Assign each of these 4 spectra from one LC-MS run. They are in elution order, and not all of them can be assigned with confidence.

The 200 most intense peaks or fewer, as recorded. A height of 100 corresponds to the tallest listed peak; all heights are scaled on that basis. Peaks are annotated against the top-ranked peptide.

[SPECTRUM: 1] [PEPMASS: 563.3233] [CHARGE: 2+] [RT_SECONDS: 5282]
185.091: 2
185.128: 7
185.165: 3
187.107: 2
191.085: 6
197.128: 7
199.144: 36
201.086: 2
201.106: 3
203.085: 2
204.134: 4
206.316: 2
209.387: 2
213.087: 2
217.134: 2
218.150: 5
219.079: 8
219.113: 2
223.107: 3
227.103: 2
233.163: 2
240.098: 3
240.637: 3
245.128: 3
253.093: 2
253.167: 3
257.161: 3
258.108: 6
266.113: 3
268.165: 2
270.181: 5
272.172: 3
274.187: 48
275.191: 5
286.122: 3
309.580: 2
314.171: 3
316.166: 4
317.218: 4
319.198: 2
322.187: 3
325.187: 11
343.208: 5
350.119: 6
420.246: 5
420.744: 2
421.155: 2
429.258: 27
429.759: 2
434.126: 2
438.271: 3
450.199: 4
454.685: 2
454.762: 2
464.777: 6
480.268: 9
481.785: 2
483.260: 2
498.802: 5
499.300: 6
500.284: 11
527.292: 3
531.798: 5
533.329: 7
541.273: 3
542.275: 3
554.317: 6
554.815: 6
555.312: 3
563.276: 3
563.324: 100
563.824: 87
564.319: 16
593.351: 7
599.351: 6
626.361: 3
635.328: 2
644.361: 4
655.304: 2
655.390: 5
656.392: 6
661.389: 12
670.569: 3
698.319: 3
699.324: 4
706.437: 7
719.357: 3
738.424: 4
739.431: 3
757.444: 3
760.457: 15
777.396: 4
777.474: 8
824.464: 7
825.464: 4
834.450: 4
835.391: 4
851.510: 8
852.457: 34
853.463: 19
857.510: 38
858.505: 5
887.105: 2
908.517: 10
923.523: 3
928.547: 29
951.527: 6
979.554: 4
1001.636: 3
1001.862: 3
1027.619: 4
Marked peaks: -
Suggested sequence: unassigned
Several fragments fit a peptide of similar m/z: VVAPVQLTTAK/2 at m/z 563.85, with b2 (199.14), y2 (218.15), b3 (270.18), y3 (319.20), y4 (420.25), y5 (533.33), y6 (661.39), y7 (760.46), y8 (857.51), y9 (928.55), y10 (1027.62)

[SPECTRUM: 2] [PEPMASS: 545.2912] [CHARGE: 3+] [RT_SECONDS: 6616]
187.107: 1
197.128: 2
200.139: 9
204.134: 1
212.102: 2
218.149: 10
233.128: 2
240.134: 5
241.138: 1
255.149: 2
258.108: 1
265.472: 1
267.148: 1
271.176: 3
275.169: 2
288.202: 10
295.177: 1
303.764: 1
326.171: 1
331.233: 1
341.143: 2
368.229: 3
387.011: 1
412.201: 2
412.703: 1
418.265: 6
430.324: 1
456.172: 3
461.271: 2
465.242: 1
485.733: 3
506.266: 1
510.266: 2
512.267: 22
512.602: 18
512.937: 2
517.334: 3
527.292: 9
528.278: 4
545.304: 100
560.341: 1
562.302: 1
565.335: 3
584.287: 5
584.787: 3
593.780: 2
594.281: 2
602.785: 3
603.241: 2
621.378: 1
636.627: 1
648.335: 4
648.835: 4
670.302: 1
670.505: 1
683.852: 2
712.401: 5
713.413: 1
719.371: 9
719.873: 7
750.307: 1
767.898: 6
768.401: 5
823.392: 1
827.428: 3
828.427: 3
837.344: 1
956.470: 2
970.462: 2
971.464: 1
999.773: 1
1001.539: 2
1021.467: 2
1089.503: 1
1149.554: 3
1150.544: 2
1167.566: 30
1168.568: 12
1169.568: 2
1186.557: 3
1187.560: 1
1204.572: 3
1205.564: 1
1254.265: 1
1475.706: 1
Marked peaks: -
Suggested sequence: no confident match

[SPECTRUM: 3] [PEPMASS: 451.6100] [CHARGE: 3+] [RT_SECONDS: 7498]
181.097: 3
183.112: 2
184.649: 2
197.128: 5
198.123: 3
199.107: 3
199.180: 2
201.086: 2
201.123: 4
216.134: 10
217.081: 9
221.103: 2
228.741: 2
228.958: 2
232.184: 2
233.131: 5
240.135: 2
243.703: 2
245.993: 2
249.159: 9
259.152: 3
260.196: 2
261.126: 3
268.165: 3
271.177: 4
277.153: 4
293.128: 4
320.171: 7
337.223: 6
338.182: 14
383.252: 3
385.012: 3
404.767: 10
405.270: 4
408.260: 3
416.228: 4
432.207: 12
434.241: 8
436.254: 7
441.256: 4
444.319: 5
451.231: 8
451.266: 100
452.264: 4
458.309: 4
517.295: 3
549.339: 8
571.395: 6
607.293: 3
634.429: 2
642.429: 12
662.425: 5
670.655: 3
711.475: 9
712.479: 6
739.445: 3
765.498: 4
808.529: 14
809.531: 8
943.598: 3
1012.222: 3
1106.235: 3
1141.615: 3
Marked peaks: -
Suggested sequence: no peptide assigned

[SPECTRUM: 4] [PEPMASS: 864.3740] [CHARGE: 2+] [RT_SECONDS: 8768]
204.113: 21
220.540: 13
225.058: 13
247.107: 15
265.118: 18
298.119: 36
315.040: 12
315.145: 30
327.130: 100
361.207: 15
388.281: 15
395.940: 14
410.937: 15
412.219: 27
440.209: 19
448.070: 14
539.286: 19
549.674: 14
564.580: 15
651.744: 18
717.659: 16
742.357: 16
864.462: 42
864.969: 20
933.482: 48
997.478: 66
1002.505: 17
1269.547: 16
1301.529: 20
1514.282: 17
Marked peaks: -
Suggested sequence: not identified

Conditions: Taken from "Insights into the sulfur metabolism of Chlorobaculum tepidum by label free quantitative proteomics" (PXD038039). Sample from Chlorobaculum tepidum TLS. Recorded for this sample: material: whole cell lysate; time: 40 hours post incubation. Protease used: trypsin. Fragmentation used: HCD.